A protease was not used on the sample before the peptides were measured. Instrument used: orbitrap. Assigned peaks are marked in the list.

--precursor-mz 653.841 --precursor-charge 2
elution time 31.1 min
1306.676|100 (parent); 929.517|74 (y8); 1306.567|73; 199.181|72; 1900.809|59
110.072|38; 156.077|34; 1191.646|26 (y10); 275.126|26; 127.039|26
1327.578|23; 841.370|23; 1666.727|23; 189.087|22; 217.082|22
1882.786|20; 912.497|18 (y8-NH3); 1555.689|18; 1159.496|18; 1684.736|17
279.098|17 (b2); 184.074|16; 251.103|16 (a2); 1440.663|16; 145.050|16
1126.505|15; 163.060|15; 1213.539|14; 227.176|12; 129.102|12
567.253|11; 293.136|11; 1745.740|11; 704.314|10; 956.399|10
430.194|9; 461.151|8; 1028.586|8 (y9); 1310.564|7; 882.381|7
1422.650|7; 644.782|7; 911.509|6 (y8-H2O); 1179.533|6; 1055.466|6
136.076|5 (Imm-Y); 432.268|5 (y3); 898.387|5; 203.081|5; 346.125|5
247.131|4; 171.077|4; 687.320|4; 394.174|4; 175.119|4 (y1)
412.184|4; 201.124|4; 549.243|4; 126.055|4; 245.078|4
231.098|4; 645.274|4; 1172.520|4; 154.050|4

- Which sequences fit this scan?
  DYVPIATDRTR - 99%

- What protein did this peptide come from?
  G protein-activated inward rectifier potassium channel 4 (KCNJ5, P48544), residues 31 to 41.